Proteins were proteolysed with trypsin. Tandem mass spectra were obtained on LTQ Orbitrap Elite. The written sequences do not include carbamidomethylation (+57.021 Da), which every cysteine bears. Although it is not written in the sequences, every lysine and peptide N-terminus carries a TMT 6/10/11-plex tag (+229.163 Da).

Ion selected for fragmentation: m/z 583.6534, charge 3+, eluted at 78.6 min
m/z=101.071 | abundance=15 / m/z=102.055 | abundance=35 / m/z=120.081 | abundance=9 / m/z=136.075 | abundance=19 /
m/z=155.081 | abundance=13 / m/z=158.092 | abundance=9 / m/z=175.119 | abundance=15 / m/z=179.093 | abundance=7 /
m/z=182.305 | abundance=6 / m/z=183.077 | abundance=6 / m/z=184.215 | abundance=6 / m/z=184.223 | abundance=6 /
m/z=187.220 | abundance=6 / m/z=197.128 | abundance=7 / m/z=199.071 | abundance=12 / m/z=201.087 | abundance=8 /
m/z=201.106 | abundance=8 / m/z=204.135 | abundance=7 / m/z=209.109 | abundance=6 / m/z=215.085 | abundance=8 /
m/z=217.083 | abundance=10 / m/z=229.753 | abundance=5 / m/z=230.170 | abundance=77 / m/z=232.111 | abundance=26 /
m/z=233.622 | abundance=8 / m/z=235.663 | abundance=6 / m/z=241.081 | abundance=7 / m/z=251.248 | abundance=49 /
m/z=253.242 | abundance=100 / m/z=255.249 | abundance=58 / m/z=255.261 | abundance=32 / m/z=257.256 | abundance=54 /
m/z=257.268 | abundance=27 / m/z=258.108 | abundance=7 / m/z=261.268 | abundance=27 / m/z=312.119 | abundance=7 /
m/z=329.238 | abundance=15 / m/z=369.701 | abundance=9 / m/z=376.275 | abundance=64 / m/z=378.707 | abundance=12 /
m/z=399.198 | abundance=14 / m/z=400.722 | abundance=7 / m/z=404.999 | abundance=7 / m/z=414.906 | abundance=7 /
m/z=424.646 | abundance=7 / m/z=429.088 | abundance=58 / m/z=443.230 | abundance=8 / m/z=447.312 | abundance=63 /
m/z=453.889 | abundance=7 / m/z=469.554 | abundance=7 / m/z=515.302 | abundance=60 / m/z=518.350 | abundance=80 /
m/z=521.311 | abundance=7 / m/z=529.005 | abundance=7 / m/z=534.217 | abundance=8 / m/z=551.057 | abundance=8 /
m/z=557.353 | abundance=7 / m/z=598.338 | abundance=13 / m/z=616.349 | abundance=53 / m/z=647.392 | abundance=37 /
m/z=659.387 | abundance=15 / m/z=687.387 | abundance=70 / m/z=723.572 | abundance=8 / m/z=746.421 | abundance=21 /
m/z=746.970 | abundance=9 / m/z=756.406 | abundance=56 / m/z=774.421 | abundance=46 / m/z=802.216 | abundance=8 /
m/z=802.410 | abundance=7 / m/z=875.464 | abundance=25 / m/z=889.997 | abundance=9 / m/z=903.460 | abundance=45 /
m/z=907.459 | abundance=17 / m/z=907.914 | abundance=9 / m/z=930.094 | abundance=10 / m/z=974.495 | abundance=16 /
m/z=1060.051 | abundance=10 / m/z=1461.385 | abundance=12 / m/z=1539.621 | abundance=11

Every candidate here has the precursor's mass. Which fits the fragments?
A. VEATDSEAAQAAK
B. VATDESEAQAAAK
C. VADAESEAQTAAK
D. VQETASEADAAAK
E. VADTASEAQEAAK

The answer is E. The counts of b and y ions that match are 4 for A, 5 for B, 6 for C, 6 for D and 11 for E.

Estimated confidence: 0.99
Assignments: y1 at 376.275, y2 at 447.312, y3 at 518.350, y4 at 647.392, b1 at 329.238, b3 at 515.302, b4 at 616.349, b5 at 687.387, b6 at 774.421, b7 at 903.460, b8 at 974.495, b4-H2O at 598.338, b6-H2O at 756.406, a6 at 746.421, a7 at 875.464, imm Q at 101.071, imm E at 102.055, intact tag at 230.170